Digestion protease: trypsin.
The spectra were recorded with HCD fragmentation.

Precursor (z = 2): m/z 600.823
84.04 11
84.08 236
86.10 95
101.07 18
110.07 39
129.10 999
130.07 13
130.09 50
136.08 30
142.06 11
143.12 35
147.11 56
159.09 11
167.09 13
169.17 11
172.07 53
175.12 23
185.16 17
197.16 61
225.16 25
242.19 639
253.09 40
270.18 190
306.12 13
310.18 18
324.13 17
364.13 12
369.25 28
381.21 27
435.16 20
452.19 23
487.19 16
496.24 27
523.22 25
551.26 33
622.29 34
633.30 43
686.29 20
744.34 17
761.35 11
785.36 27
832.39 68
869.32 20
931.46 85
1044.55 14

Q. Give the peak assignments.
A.
84.04,imm(Q-NH3)
84.08,imm(K-NH3)
86.10,imm(L/I)
101.07,imm(Q)
110.07,imm(H)
129.10,a1+
130.09,y1-NH3+
136.08,imm(Y)
147.11,y1+
242.19,a2+
253.09,internal HD
270.18,b2+
310.18,y2+
324.13,internal HDA
369.25,b3+
381.21,y3+
452.19,internal AQHD
487.19,internal HDAY
496.24,y4+
633.30,y5+
744.34,y6-NH3+
761.35,y6+
832.39,y7+
931.46,y8+
1044.55,y9+

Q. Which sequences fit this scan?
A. [Carbamidomethyl]-VLVAQHDAYK
Probability correct: 0.90

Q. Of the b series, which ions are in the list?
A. b2 and b3.

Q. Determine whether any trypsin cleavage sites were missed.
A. Missed sites: 0.

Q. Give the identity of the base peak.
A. m/z 129.10 is identified as a1+, representing the first residue (V), charge 1+, minus CO.